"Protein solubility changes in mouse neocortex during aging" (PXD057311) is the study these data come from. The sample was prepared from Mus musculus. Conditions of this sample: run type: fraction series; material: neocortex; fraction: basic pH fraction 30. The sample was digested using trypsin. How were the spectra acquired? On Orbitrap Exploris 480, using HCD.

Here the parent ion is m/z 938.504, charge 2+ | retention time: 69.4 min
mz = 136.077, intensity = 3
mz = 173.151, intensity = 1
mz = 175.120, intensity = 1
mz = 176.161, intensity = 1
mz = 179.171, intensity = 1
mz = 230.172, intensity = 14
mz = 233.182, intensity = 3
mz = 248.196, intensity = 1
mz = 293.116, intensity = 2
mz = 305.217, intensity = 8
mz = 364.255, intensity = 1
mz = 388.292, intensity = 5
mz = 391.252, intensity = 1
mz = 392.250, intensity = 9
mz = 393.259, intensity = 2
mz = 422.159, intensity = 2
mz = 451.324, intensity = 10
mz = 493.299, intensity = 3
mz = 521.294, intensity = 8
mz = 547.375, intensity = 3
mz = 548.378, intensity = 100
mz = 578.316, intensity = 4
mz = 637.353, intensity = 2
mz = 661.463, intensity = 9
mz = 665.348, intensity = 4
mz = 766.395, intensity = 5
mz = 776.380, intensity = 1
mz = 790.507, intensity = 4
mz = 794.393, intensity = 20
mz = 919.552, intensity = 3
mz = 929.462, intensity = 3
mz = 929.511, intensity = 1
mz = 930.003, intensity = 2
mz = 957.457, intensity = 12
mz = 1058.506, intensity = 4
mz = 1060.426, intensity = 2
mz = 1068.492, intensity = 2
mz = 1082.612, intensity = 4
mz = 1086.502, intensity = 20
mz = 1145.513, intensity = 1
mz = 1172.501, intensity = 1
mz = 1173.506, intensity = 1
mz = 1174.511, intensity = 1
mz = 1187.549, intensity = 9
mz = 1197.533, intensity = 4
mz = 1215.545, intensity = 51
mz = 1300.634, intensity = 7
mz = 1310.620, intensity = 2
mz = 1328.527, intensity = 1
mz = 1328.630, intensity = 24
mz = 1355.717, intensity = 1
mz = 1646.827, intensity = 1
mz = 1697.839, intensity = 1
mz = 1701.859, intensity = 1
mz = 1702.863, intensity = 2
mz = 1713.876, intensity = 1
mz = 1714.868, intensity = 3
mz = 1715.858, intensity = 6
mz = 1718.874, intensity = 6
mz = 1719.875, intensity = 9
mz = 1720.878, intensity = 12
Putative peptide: [TMTpro]-SEGSEYEEIPK[TMTpro]
Match confidence: 0.60
Runners-up: [TMTpro]-SEGSEYEELPK[TMTpro], probability 0.40
Neutral mass: 1874.993 Da
Annotated peaks (top candidate):
136.077 imm(Y)
293.116 internal-EY
305.217 intact tag
364.255 a1
392.250 b1
422.159 internal-EYE
451.324 y1
493.299 a2
521.294 b2
548.378 y2
578.316 b3
637.353 a4
661.463 y3
665.348 b4
766.395 a5
776.380 b5-H2O
790.507 y4
794.393 b5
919.552 y5
929.462 a6
957.457 b6
1058.506 a7
1068.492 b7-H2O
1082.612 y6
1086.502 b7
1187.549 a8
1197.533 b8-H2O
1215.545 b8
1300.634 a9
1310.620 b9-H2O
1328.630 b9
1355.717 y9